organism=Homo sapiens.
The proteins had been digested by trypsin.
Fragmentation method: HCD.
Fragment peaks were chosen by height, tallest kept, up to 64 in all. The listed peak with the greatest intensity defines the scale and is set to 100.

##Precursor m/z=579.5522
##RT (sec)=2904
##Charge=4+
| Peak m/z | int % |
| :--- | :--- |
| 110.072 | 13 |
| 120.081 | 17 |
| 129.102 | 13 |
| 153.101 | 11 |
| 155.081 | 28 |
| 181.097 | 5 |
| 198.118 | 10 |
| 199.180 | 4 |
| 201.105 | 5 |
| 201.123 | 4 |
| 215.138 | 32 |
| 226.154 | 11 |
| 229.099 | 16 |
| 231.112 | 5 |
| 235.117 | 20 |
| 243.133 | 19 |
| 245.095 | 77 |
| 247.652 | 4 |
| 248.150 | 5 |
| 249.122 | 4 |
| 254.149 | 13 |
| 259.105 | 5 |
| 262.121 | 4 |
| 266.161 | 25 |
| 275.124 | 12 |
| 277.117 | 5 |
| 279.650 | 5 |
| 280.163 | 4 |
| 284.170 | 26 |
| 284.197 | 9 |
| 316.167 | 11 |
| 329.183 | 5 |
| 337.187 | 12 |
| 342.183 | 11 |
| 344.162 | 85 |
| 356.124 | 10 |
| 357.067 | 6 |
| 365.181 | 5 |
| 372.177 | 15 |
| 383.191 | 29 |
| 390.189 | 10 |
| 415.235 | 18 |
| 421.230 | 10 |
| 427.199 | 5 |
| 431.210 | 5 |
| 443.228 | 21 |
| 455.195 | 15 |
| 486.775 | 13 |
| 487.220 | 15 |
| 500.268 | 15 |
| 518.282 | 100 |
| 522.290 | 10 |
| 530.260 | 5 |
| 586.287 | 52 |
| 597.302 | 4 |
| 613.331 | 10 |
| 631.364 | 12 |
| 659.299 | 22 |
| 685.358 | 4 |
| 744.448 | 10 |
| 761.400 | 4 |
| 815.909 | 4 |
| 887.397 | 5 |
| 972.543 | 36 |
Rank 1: IEPM[Oxidation]VVPGVEFEPMLIPHHK
Chance of being right: 0.99
Next best: none
Theoretical neutral mass: 2314.1854 Da; Mass error: -2.5 ppm; Explained intensity: 62%; From protein: Triacylglycerol hydrolase DDHD2 (DDHD2, O94830); Residues: 547-566; Taxon: Homo sapiens
Assigned peaks: 110.072 -> imm(H), 120.081 -> imm(F), 129.102 -> y1-H2O, 215.138 -> a2, 243.133 -> b2, 254.149 -> int VPG, 266.161 -> y2-H2O, 284.170 -> y2, 342.183 -> int PML, 344.162 -> int PM[Oxidation]V, 372.177 -> int PHH, 383.191 -> int PGVE, 421.230 -> y3, 443.228 -> int PM[Oxidation]VV, 486.775 -> y8^2, 487.220 -> b4, 500.268 -> y4-H2O, 518.282 -> y4, 522.290 -> b5-CH4SO, 530.260 -> int PGVEF, 586.287 -> b5, 597.302 -> int PM[Oxidation]VVPG, 631.364 -> y5, 659.299 -> int PGVEFE, 685.358 -> b6, 744.448 -> y6, 972.543 -> y8